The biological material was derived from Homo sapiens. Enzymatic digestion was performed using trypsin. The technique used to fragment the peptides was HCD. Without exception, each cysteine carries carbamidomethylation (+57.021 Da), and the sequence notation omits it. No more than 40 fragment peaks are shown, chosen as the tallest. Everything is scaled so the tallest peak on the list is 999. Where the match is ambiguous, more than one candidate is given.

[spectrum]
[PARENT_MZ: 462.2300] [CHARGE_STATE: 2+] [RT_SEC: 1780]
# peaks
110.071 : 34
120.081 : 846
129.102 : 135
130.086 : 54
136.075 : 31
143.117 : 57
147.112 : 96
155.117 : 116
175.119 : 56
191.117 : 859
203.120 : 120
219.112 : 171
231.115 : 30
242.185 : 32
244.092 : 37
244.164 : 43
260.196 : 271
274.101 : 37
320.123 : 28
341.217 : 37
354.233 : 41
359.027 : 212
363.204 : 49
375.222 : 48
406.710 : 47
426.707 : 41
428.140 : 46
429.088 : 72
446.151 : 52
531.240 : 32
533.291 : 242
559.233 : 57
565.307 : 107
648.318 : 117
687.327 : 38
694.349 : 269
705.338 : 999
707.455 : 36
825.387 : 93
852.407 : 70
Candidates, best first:
  AFGN[Deamidated]ASDLK (confidence 90%)
Mods: deamidation on N4
Chemical formula: C40H62N10O15
Theoretical neutral mass: 922.4396 Da
Backbone bonds with an ion: 7 of 8
Species: Homo sapiens
Order not shown by the fragments: A5-S6
Identified fragments: 147.112 (y(1)) | 260.196 (y(2)) | 375.222 (y(3)) | 533.291 (y(5)) | 648.318 (y(6)) | 705.338 (y(7)) | 852.407 (y(8)) | 426.707 (y(8)++) | 219.112 (b(2)) | 129.102 (y(1)-H2O) | 130.086 (y(1)-NH3) | 242.185 (y(2)-H2O) | 687.327 (y(7)-H2O) | 191.117 (a(2)) | 244.092 (int GN[Deamidated]A) | 274.101 (int N[Deamidated]AS) | 320.123 (int FGN[Deamidated]) | 120.081 (immonium F)